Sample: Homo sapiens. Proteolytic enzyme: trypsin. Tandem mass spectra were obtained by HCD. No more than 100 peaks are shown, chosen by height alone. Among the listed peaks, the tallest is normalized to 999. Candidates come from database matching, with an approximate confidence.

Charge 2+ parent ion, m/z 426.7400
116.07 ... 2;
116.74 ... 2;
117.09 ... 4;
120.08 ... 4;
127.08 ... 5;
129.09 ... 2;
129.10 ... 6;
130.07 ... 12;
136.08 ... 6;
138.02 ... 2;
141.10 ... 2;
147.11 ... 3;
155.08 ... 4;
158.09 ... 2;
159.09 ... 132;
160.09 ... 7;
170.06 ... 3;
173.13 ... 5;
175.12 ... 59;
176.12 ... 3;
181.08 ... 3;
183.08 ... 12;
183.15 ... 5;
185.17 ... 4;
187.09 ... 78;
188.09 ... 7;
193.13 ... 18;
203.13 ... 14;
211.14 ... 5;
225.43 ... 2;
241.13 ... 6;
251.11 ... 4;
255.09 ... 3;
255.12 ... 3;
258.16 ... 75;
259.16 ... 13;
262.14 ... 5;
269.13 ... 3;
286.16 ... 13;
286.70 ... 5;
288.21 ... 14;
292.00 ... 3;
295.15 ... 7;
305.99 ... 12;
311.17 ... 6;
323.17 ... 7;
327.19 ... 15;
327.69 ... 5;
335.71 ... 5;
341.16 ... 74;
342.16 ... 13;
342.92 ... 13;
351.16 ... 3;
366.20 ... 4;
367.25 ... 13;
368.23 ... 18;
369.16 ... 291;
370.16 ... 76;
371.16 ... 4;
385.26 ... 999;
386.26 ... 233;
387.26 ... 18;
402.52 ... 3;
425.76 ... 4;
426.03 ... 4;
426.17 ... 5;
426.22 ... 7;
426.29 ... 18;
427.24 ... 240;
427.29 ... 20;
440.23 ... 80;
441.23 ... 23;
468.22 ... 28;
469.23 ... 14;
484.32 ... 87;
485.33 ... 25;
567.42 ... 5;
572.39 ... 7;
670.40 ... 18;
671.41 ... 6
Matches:
  (pyro)-QAWVPLR: 99%
PTMs: cyclisation to pyroglutamate on the N-terminus
Elemental formula: C41H61N11O9
Calculated monoisotopic mass: 851.4654 Da
Precursor error: +0.1 ppm
Share of listed intensity explained: 80%
Bonds covered: 5 of 6
Organism: Homo sapiens
Precursor neutral mass: 851.465 Da
Stretches of unproven order: Q1-A2
Explained peaks:
- 155.08: a(2)
- 158.09: y(1)-NH3
- 159.09: W immonium
- 160.09: W immonium isotope
- 175.12: y(1)
- 176.12: y(1) isotope
- 183.08: b(2)
- 183.15: internal PL-CO
- 211.14: internal PL
- 258.16: internal WV-CO
- 259.16: internal WV-CO isotope
- 286.16: internal WV
- 288.21: y(2)
- 327.19: y(5)-NH3++
- 335.71: y(5)++
- 341.16: a(3)
- 342.16: a(3) isotope
- 367.25: y(3)-H2O
- 368.23: y(3)-NH3
- 369.16: b(3)
- 370.16: b(3) isotope
- 371.16: b(3) 2nd isotope
- 385.26: y(3)
- 386.26: y(3) isotope
- 387.26: y(3) 2nd isotope
- 440.23: a(4)
- 441.23: a(4) isotope
- 468.22: b(4)
- 469.23: b(4) isotope
- 484.32: y(4)
- 485.33: y(4) isotope
- 670.40: y(5)
- 671.41: y(5) isotope